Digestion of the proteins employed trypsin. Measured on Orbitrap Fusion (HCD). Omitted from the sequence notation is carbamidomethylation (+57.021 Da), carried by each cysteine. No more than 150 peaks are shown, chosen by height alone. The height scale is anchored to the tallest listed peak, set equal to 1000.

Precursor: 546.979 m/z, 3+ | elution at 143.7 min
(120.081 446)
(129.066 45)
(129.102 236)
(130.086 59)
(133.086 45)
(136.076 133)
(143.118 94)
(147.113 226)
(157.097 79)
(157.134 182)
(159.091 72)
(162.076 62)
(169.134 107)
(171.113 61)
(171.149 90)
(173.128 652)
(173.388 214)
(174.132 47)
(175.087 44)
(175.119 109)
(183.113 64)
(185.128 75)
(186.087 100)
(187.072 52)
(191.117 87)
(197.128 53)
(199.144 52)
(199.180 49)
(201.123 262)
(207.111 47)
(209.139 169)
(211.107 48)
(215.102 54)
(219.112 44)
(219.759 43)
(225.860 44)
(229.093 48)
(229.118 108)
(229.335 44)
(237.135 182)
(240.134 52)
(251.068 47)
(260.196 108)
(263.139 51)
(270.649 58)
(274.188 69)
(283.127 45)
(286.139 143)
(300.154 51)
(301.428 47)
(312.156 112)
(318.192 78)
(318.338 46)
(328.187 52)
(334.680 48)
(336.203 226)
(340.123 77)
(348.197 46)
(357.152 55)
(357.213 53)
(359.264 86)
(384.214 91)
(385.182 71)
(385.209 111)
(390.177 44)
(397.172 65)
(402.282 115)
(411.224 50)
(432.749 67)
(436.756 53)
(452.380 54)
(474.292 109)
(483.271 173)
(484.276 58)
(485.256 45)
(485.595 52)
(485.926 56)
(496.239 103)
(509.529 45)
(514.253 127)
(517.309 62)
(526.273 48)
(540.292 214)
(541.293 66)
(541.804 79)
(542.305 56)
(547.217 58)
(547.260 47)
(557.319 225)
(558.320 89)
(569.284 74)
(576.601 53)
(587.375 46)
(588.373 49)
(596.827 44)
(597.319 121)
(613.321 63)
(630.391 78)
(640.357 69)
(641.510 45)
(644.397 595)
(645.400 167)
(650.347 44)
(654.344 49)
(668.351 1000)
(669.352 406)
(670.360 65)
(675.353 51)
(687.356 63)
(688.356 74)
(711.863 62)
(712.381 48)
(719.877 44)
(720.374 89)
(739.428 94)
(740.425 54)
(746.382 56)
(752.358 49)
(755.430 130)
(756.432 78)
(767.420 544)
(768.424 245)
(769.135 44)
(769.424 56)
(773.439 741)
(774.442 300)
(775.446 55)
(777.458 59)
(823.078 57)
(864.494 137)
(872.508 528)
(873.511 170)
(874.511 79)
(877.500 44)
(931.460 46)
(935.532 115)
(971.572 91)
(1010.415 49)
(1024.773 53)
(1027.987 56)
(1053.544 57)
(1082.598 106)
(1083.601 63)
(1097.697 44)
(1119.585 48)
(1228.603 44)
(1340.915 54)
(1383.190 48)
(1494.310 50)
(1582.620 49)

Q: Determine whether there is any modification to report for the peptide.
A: No, none to report.

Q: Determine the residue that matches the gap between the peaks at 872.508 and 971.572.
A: Here the gap is 99.064, a match for valine (V) with its residue mass of 99.068.

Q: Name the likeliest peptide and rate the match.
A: HVVFGQVVEGLDVIK, 99%

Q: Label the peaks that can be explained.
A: imm. F at 120.081; y1-18 at 129.102; y1-17 at 130.086; int(GL-28) at 143.118; y1 at 147.113; int(GL) at 171.113; int(VV-28) at 171.149; int(GQ) at 186.087; int(EG) at 187.072; int(VV) at 199.144; a2 at 209.139; int(VE-18) at 211.107; int(DV) at 215.102; int(VE) at 229.118; b2 at 237.135; y2 at 260.196; b5(2+) at 270.649; int(VEG) at 286.139; int(EGL) at 300.154; b3-18 at 318.192; int(VVE) at 328.187; b6(2+) at 334.680; b3 at 336.203; y3 at 359.264; b7(2+) at 384.214; int(VVEG) at 385.209; y8(2+) at 436.756; y4 at 474.292; b4 at 483.271; b4 isotope at 484.276; b5 at 540.292; b5 isotope at 541.293; y10-17(2+) at 541.804; y10-17(2+) isotope at 542.305; y5 at 587.375; a6 at 640.357; y6 at 644.397; y6 isotope at 645.400; b6-18 at 650.347; b6 at 668.351; b6 isotope at 669.352; b6 2nd isotope at 670.360; a7 at 739.428; a7 isotope at 740.425; y7-18 at 755.430; y7-18 isotope at 756.432; b7 at 767.420; b7 isotope at 768.424; b7 2nd isotope at 769.424; y7 at 773.439; y7 isotope at 774.442; y7 2nd isotope at 775.446; y8 at 872.508; y8 isotope at 873.511; y8 2nd isotope at 874.511; y9 at 971.572
Probable co-eluting peptide: SLNNQFASFIDKVR [z=3] - y1 at 175.119; b2 at 201.123; y2 at 274.188; y3 at 402.282; y4 at 517.309; y5 at 630.391; y6 at 777.458; y7 at 864.494; y8 at 935.532; y9 at 1082.598